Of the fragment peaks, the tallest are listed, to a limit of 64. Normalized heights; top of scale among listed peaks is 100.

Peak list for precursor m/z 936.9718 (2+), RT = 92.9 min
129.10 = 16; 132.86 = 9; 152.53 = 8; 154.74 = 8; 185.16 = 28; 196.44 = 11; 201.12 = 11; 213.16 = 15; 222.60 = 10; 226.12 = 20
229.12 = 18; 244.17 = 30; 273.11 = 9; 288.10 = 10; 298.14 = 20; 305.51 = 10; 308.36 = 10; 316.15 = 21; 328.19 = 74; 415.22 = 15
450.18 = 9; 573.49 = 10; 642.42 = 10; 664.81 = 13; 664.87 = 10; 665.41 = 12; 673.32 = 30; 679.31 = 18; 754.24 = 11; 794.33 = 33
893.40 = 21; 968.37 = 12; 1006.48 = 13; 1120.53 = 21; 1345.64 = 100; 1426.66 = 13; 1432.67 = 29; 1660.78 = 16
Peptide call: LVDLSPQNLVDC(cam)SSTPK
Confidence: 0.99
Close rivals: -
Modified residues: carbamidomethylation on C12
Error: -0.4 ppm
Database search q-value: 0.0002
Order not fixed by the main ion series: L1-V2, P6-Q7, C12-T15, P16-K17
Peak identities:
m/z 129.10: y1-H2O
m/z 185.16: a2
m/z 201.12: int LS
m/z 213.16: b2
m/z 226.12: int PQ
m/z 229.12: int DL
m/z 244.17: y2
m/z 298.14: int DLS-H2O
m/z 316.15: int DLS
m/z 328.19: b3
m/z 415.22: y4-NH3
m/z 664.81: y12-NH3^2
m/z 673.32: y12^2
m/z 679.31: y6
m/z 794.33: y7
m/z 893.40: y8
m/z 1006.48: y9
m/z 1120.53: y10
m/z 1345.64: y12
m/z 1432.67: y13
m/z 1660.78: y15

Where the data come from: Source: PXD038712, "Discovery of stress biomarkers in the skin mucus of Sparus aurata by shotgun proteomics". The sample was taken from Sparus aurata. Gilthead seabream were exposed to mild and more intense levels of different stressors (overcrowding, repeated net-handling, hypoxia) in triplicate tanks, with four fish per tank sampled. Skin mucus proteomes were profiled by shotgun proteomics to find minimally invasive stress biomarkers and stress-related pathway changes. Sample details: material: skin mucus; treatment: hypoxia. For digestion, trypsin was used. Acquisition instrument: Q Exactive.